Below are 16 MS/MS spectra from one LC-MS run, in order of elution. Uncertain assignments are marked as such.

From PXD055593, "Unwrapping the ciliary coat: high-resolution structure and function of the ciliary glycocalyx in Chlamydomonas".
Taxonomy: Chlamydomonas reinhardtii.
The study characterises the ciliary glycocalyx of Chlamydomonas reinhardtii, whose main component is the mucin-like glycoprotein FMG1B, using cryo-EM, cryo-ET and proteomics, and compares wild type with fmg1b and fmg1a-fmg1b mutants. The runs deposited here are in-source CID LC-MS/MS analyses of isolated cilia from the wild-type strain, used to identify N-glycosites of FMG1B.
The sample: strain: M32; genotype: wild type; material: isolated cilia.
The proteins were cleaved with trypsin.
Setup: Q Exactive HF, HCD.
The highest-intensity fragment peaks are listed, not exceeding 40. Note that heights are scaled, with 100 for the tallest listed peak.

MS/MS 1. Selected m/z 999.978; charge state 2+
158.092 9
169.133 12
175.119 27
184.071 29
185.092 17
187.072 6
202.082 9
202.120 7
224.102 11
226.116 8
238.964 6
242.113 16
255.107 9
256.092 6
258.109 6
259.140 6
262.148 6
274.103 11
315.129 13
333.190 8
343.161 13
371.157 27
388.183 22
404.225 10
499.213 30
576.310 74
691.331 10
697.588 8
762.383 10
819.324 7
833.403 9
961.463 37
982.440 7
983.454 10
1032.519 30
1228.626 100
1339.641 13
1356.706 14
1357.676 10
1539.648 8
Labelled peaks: 175.119: y_1 +R; 262.148: y_2 +S; 333.190: y_3 +A; 404.225: y_4 +A; 576.310: y_6 +AT; 691.331: y_7 +D; 762.383: y_8 +A; 833.403: y_9 +A; 961.463: y_11 +GA; 1032.519: y_12 +A; 1228.626: y_14 +PV; 1356.706: y_15 +Q; 202.082: b_3 +GGS; 158.092: y_1-17; 1339.641: y_15-17; 184.071: b_3-18; 255.107: b_4-18; 185.092: internal-PS; 187.072: internal-GE; 224.102: internal-PSG-18; 226.116: internal-QP; 242.113: internal-PSG; 256.092: internal-SGE-18; 258.109: internal-EQ; 274.103: internal-SGE; 315.129: internal-GEQ; 343.161: internal-SAPS; 371.157: internal-PSGE; 499.213: internal-PSGEQ
Likeliest peptide: GGSAPSGEQPVAGAAADATAASR [very strong]

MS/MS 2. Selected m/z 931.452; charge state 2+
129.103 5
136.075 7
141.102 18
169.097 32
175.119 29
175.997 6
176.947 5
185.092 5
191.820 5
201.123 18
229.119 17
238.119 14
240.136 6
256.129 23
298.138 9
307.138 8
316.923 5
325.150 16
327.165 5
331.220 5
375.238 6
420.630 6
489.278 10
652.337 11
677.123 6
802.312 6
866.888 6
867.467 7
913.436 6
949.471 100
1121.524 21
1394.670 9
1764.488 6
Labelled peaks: 175.119: y_1 +R; 489.278: y_5; 652.337: y_6 +Y; 949.471: y_9 +PAE; 1121.524: y_11 +GD; 1394.670: y_14 +SSV; 229.119: b_2 +VE; 913.436: b_10; 201.123: a_2; 141.102: internal-AP-28; 169.097: internal-AP; 238.119: internal-PAS-18; 240.136: internal-APA; 256.129: internal-PAS; 298.138: internal-EAP; 327.165: internal-APAS; 136.075: Y immonium
Likeliest peptide: VEAPASSVGDPAEYGTGVR [strong]

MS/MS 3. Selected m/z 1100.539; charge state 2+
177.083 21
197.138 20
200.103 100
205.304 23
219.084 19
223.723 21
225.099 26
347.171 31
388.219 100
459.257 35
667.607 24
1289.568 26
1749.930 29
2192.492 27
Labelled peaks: 388.219: y_4; 459.257: y_5 +A; 200.103: b_2 +AQ; 347.171: b_3 +F; 225.099: internal-HS
Likeliest peptide: AQFVHSGGLAAVQQM(ox)AEAPGSK [weak]

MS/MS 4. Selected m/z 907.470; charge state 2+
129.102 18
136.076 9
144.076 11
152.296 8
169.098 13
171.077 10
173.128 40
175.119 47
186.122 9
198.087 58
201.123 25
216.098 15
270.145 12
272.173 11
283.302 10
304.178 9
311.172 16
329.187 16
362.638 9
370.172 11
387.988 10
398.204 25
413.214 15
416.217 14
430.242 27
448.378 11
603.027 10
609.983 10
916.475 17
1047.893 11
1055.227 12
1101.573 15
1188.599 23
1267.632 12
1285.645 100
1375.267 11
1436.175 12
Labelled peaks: 175.119: y_1 +R; 430.242: y_4 +PSA; 916.475: y_10; 1101.573: y_13 +GGA; 1188.599: y_14 +S; 1285.645: y_15 +P; 201.123: b_2 +SL; 329.187: b_3 +Q; 416.217: b_4 +S; 413.214: y_4-17; 1267.632: y_15-18; 311.172: b_3-18; 398.204: b_4-18; 173.128: a_2; 198.087: internal-QS-18; 216.098: internal-QS; 370.172: internal-PSGGA
Likeliest peptide: SLQSLPSGGAAGSSALPSAR [strong]

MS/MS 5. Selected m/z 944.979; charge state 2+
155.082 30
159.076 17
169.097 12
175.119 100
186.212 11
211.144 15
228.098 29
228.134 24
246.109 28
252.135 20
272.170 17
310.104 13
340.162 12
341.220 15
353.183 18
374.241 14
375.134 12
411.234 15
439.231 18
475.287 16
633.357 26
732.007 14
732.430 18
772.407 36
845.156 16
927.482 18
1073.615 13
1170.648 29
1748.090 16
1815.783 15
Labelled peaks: 374.241: y_4; 475.287: y_5 +T; 633.357: y_7 +GT; 732.430: y_8 +V; 1170.648: y_14; 159.076: b_2 +TG; 246.109: b_3 +S; 228.098: b_3-18; 228.134: internal-VGA; 340.162: internal-PGGAG; 375.134: internal-GAMD; 439.231: internal-PGGAGV
Likeliest peptide: TGSVGAMDPGGAGVVGTTGGLK [strong]

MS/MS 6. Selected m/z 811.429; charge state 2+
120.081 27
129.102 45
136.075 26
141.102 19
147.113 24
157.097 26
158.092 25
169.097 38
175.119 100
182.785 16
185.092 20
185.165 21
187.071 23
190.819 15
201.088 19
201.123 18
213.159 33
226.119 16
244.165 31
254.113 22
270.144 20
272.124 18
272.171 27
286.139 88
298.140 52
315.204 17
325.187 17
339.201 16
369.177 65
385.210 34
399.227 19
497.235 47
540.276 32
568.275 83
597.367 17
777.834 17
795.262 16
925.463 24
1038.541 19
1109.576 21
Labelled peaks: 175.119: y_1 +R; 272.171: y_2 +P; 925.463: y_8; 1038.541: y_9 +L; 1109.576: y_10 +A; 185.092: b_2 +SP; 272.124: b_3 +S; 385.210: b_4 +L; 158.092: y_1-17; 254.113: b_3-18; 157.097: a_2
Likeliest peptide: SPSLQALAAC(cam)HTLPR [very strong]

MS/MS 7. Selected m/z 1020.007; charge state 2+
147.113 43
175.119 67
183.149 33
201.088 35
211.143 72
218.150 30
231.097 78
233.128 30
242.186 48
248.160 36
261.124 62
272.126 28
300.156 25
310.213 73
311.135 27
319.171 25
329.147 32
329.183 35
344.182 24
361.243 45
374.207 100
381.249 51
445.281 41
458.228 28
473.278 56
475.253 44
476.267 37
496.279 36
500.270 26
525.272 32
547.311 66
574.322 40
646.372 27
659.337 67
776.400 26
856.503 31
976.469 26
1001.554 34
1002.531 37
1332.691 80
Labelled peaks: 147.113: y_1 +K; 218.150: y_2 +A; 475.253: y_4 +QE; 574.322: y_5 +V; 776.400: y_7 +AM; 976.469: y_9 +AE; 242.186: b_2 +LK; 329.183: y_3-18; 458.228: y_4-17
Likeliest peptide: LKTELEGYEAEAMVQEAK [strong]

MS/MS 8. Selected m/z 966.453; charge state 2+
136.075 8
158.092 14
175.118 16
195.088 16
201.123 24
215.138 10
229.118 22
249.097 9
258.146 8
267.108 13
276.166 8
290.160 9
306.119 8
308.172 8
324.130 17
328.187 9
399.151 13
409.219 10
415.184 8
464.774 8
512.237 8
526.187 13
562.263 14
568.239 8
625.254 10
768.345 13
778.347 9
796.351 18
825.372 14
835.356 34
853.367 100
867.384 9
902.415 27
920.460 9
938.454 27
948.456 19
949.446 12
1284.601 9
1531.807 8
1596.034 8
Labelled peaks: 175.118: y_1 +R; 195.088: b_2 +GH; 308.172: b_3 +L; 825.372: b_8; 938.454: b_9 +L; 158.092: y_1-17; 290.160: b_3-18; 920.460: b_9-18
Likeliest peptide: GHLESATELLAAC(cam)M(ox)EQR [strong]

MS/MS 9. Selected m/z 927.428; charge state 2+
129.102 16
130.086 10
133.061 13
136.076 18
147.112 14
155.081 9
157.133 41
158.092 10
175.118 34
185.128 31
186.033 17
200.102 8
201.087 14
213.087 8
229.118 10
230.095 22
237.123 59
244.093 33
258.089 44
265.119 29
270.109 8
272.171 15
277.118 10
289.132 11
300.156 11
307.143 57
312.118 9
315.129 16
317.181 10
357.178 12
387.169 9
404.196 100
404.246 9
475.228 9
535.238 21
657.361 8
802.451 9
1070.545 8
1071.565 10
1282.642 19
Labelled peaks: 147.112: y_1 +K; 307.143: y_2 +C(cam); 404.196: y_3 +P; 535.238: y_4 +M; 185.128: b_2 +AL; 300.156: b_3 +D; 129.102: y_1-18; 130.086: y_1-17; 289.132: y_2-18; 387.169: y_3-17; 157.133: a_2; 315.129: internal-DQA; 357.178: internal-LDQ
Likeliest peptide: ALDQAEQFESSIMPC(cam)K [strong]

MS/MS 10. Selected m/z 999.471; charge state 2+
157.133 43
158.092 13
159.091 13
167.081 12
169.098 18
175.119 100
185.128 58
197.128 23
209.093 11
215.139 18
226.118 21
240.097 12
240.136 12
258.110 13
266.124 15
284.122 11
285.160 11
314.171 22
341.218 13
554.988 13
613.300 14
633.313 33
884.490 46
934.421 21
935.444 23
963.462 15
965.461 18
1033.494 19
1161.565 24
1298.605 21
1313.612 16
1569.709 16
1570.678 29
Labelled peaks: 175.119: y_1 +R; 633.313: y_5; 934.421: y_7 +WD; 1033.494: y_8 +V; 1298.605: y_10 +HQ; 215.139: b_2 +LT; 965.461: b_8; 158.092: y_1-17; 197.128: b_2-18; 240.097: internal-EQ-18; 258.110: internal-EQ; 266.124: internal-HQ; 159.091: W immonium
Likeliest peptide: LTEQEVHQVWDC(cam)VAQR [strong]

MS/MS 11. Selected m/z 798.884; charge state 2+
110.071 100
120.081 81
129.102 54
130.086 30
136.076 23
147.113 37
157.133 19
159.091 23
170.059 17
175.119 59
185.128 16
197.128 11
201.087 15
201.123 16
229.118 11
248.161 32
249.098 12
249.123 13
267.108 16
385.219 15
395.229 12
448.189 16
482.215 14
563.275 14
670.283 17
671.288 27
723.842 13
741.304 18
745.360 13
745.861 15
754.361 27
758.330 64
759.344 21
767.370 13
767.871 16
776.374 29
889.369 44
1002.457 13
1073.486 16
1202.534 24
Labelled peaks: 147.113: y_1 +K; 248.161: y_2 +T; 395.229: y_3 +F; 385.219: b_3 +RLD; 758.330: b_6 +EED; 889.369: b_7 +M; 1002.457: b_8 +I; 1073.486: b_9 +A; 1202.534: b_10 +E; 129.102: y_1-18; 130.086: y_1-17; 741.304: b_6-17; 120.081: F immonium
Likeliest peptide: RLDEEDMIAEFTK [very strong]

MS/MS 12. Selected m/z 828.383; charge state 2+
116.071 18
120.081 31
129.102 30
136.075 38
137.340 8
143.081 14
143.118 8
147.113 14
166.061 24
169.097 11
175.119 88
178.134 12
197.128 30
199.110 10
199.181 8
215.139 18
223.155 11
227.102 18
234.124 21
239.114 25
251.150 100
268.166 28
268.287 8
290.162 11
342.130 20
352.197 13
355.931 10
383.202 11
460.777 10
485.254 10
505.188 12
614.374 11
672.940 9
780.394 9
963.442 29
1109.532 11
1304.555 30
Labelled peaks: 175.119: y_1 +R; 485.254: y_3 +YF; 963.442: y_6 +YWE; 1304.555: y_9 +PED; 251.150: b_2 +LH; 352.197: b_3 +T; 223.155: a_2; 227.102: internal-PE; 239.114: internal-HT; 342.130: internal-PED; 120.081: F immonium; 136.075: Y immonium
Likeliest peptide: LHTPEDYWEYFR [strong]

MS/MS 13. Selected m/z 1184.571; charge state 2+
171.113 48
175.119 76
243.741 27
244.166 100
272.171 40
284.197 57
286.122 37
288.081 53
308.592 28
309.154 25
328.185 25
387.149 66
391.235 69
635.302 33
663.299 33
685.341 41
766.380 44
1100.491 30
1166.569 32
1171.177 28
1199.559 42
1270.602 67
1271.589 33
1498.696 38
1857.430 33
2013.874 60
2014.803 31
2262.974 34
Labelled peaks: 175.119: y_1 +R; 1100.491: y_8; 1199.559: y_9 +V; 1270.602: y_10 +A; 685.341: y_11(2+) +V; 1498.696: y_12 +E; 2013.874: y_17; 171.113: b_2 +GL; 284.197: b_3 +L; 286.122: internal-PGM
Likeliest peptide: GLLAPGMTEEVAVEFC(cam)PTQYR [strong]

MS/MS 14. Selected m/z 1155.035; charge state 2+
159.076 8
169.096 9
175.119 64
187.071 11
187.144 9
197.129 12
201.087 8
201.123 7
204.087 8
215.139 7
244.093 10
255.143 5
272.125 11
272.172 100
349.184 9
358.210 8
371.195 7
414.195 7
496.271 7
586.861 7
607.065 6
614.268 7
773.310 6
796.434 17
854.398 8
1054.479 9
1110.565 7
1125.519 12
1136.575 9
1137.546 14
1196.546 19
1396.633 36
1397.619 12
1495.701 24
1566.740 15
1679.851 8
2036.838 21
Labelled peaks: 175.119: y_1 +R; 349.184: y_3 +SS; 854.398: y_8; 1054.479: y_10 +AE; 1125.519: y_11 +A; 1196.546: y_12 +A; 1396.633: y_14 +AE; 1495.701: y_15 +V; 1566.740: y_16 +A; 244.093: b_3 +GDA; 272.125: internal-AEA; 371.195: internal-AGEL
Likeliest peptide: GDAEAGELAVAEAAAEAAYAESSR [strong]

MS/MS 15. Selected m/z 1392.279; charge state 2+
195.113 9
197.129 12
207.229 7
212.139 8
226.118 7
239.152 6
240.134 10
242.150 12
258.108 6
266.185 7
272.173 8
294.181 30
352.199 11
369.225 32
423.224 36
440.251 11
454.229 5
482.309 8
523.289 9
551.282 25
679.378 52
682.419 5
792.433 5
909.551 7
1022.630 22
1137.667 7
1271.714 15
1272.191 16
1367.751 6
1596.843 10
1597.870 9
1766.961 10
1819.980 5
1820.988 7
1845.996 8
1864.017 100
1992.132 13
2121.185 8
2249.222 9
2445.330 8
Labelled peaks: 272.173: y_2 +PR; 369.225: y_3 +P; 482.309: y_4 +L; 682.419: y_6 +SI; 909.551: y_8 +LN; 1022.630: y_9 +I; 1137.667: y_10 +D; 1367.751: y_12 +TE; 1596.843: y_14 +TQ; 1766.961: y_16 +GL; 1864.017: y_17 +P; 1992.132: y_18 +K; 2249.222: y_20 +EQ; 2445.330: y_22 +PV; 1271.714: y_23(2+) +P; 242.150: b_3 +GAL; 792.433: b_8; 352.199: y_3-17; 1845.996: y_17-18; 195.113: internal-PP; 197.129: internal-PV; 258.108: internal-EQ; 294.181: internal-PPV; 423.224: internal-PPVE; 454.229: internal-PVEQ; 551.282: internal-PPVEQ; 679.378: internal-PPVEQK
Likeliest peptide: GALPPVEQKPGLTQTEDILNSILPPR [very strong]

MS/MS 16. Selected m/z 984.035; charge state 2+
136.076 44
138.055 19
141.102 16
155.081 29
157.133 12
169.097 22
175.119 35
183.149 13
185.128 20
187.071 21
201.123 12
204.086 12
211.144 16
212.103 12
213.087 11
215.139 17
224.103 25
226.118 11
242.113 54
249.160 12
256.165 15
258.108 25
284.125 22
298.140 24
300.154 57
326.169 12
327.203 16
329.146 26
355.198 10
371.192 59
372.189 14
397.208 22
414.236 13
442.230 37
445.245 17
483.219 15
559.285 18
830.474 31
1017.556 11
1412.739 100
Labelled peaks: 175.119: y_1 +R; 830.474: y_8; 1412.739: y_14; 187.071: b_2 +DA; 300.154: b_3 +L; 371.192: b_4 +A; 442.230: b_5 +A; 414.236: a_5; 256.165: internal-ALA; 298.140: internal-PAE; 327.203: internal-ALAA; 397.208: internal-PAEV
Likeliest peptide: DALAAIPAEVADTEVAAALR [strong]